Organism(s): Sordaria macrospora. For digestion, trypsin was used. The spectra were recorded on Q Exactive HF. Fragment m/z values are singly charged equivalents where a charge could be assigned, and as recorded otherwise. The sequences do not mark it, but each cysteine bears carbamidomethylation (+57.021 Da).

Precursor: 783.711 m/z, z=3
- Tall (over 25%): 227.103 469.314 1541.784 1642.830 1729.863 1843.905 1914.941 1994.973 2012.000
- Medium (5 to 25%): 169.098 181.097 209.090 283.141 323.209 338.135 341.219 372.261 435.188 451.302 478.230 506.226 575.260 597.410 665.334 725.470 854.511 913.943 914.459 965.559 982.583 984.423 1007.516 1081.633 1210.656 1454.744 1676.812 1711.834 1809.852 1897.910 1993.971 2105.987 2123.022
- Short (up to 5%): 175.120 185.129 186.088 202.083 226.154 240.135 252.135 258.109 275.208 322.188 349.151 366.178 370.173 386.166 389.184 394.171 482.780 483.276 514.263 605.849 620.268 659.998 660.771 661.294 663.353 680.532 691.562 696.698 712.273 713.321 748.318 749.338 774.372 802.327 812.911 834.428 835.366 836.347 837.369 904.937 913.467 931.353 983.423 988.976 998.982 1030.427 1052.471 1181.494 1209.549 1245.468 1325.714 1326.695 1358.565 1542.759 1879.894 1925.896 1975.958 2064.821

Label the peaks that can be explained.
275.208 [y2], 372.261 [y3], 469.314 [y4], 597.410 [y5], 725.470 [y6], 854.511 [y7], 1081.633 [y9], 605.849 [y10++], 1325.714 [y11], 663.353 [y11++], 1454.744 [y12], 1541.784 [y13], 1642.830 [y14], 1729.863 [y15], 1843.905 [y16], 1914.941 [y17], 2012.000 [y18], 209.090 [b2], 338.135 [b3], 435.188 [b4], 506.226 [b5], 620.268 [b6], 451.302 [y4-H2O], 482.780 [y8-H2O++], 483.276 [y8-NH3++], 812.911 [y14-H2O++], 913.943 [y16-NH3++], 1897.910 [y17-NH3], 1993.971 [y18-H2O], 1994.973 [y18-NH3], 2123.022 [y19-H2O], 181.097 [a2], 478.230 [a5], 169.098 [internal PA], 186.088 [internal AN], 202.083 [internal NS], 226.154 [internal KP], 227.103 [internal PE], 258.109 [internal QE], 283.141 [internal PAN], 323.209 [internal KPP], 370.173 [internal PANS], 386.166 [internal QEQ], 514.263 [internal QEQK]

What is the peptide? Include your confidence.
(-17.03)-QPEPANSTSEDEVQEQKPPKK
Confidence in the match: secure, 99%

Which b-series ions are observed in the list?
b2, b3, b4, b5 and b6.

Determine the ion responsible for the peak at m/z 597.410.
m/z 597.410, ion y5, the last 5 residues (KPPKK), charge 1+.